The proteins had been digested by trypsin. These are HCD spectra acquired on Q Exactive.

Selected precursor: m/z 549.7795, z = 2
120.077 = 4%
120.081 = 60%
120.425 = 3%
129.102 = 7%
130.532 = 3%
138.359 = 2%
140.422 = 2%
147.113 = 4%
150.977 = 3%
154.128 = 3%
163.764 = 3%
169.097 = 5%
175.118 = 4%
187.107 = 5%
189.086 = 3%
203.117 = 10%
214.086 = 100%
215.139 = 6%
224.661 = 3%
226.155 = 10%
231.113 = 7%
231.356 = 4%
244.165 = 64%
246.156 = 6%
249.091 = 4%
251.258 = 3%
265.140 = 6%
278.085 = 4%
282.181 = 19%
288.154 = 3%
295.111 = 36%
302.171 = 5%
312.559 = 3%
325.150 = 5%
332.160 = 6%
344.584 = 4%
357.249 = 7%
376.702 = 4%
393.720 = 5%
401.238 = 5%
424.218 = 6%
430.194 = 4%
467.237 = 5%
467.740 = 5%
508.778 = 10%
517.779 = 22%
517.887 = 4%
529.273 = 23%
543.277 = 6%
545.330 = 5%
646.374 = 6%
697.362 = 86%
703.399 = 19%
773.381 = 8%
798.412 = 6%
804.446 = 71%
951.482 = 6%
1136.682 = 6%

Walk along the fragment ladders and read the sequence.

Precursor at m/z 549.7795 and 2+, hence neutral mass 1097.544 Da.

y ladder, read from the C-terminal end, beginning with water plus a proton (19.018):
y1 147.113: +128.095 = K
y2 244.165: +97.052 = P
y3 357.249: +113.084 = L/I
y5 545.330: +188.081 = a gap that could be G + M, or S + T
y6 646.374: +101.044 = T
y7 703.399: +57.025 = G
y8 804.446: +101.047 = T
y9 951.482: +147.036 = M(+15.99)
Whole peptide (MH+) minus the last y ion: 147.07 = F

Reading, N- to C-terminus: FM(+15.99)TGT[188.081 Da]LPK (unresolved stretches are given as masses). Any L could be I.

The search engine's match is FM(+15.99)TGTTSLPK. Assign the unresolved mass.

188.081: TS, 188.080 by calculation
The whole peptide comes to 1097.543 Da, against 1097.544 measured.

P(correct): 0.99
Fragment assignments:
804.446: y8
244.165: y2
120.081: Imm-F
295.111: b2
517.779: p-CH4SO++
703.399: y7
226.155: y2-H2O
231.113: b2-CH4SO
129.102: y1-H2O
357.249: y3
332.160: b3-CH4SO
646.374: y6
951.482: y9
467.740: y9-H2O++ iso1
545.330: y5
467.237: y9-H2O++
302.171: int TSL
393.720: y8-H2O++
147.113: y1
Probably mixed in: VSLTPAPGEAR (2+, m/z 549.30): y1 175.118, b2 187.107, y2 246.156, b4 401.238, y5 529.273, y7 697.362, y8 798.412